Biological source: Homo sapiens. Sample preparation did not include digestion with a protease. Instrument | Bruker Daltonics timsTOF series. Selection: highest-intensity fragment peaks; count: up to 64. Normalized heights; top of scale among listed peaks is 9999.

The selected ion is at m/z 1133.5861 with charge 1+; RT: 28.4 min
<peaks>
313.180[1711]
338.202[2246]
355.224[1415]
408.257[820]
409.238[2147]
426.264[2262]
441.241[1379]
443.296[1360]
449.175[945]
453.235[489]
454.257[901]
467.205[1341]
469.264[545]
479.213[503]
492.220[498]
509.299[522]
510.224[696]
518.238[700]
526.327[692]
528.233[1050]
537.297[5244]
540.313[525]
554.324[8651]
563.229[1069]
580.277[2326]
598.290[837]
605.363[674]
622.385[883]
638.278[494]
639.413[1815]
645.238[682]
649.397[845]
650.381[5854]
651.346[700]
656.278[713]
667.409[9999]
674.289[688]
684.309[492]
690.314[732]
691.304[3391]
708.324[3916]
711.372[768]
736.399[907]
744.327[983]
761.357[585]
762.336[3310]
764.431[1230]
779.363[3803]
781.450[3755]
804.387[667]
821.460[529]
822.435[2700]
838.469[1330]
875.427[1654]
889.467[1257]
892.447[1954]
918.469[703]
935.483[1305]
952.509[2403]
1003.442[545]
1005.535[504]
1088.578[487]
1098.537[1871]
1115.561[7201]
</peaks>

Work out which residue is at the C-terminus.
Tyrosine, i.e. Y.

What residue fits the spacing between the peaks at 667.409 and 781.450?
The spacing comes out at 114.041. That corresponds to asparagine (N), residue mass 114.043.

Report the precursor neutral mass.
Neutral mass = 1 × (m/z − 1.00728) = 1132.579 Da.

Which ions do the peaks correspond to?
580.277 y5; 708.324 y6 +Q; 779.363 y7 +A; 892.447 y8 +I; 1005.535 y9 +I; 355.224 b3 +QII; 426.264 b4 +A; 554.324 b5 +Q; 667.409 b6 +I; 781.450 b7 +N; 838.469 b8 +G; 952.509 b9 +N; 449.175 y4-H2O; 691.304 y6-NH3; 762.336 y7-NH3; 875.427 y8-NH3; 537.297 b5-NH3; 649.397 b6-H2O; 650.381 b6-NH3; 764.431 b7-NH3; 935.483 b9-NH3; 526.327 a5; 639.413 a6; 1115.561 prec-H2O; 313.180 internal IAQ

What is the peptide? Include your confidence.
QIIAQINGNY
Confidence in the match: 99%

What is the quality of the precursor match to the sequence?
The m/z calculates to 1133.5949, so the error is -7.8 ppm.

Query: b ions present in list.
b3, b4, b5, b6, b7, b8 and b9.

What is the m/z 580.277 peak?
The ion y5 accounts for m/z 580.277: the last 5 residues (INGNY), charge 1+.

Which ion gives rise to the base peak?
That peak, m/z 667.409, is b6: the first 6 residues (QIIAQI), charge 1+.